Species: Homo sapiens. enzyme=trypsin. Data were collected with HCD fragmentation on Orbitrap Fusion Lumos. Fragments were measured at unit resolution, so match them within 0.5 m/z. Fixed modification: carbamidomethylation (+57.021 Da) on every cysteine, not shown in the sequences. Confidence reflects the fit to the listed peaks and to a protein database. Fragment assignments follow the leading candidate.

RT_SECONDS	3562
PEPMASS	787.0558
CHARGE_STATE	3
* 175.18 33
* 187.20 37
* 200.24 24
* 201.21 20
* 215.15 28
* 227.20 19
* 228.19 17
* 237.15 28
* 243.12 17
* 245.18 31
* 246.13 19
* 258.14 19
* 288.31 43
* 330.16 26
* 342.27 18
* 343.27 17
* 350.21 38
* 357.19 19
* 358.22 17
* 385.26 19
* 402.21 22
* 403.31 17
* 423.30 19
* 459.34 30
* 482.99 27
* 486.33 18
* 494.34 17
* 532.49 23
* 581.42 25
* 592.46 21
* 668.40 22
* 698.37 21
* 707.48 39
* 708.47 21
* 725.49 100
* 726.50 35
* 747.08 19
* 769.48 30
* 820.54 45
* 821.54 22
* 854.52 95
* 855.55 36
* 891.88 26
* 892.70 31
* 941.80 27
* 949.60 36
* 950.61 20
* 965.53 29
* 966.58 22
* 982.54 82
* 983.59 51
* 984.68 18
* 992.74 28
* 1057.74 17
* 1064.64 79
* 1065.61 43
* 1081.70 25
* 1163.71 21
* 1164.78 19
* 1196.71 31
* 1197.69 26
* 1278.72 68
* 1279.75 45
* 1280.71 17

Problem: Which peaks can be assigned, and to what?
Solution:
y1: 175.18
b2: 237.15
b3: 350.21
y3: 423.30
y4: 494.34
y10-H2O++: 532.49
y5: 581.42
b5: 592.46
y6: 668.40
b6: 707.48
y7: 725.49
y7 13C: 726.50
b7: 820.54
b7 13C: 821.54
y8: 854.52
y8 13C: 855.55
b8: 949.60
b8 13C: 950.61
y9-NH3: 965.53
y9-NH3 13C: 966.58
y9: 982.54
y9 13C: 983.59
b9: 1064.64
b9 13C: 1065.61
y10: 1081.70
b10: 1163.71
b10 13C: 1164.78
y11: 1196.71
y11 13C: 1197.69
b11: 1278.72
b11 13C: 1279.75

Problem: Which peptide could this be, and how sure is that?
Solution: VHIIEDLEDVDVQEGSSATFR [confident]

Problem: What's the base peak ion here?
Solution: m/z 725.49 is identified as y7, representing the last 7 residues (GSSATFR), charge 1+.

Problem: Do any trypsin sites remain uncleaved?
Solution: No site was missed.

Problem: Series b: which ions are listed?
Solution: b2, b3, b5, b6, b7, b8, b9, b10 and b11.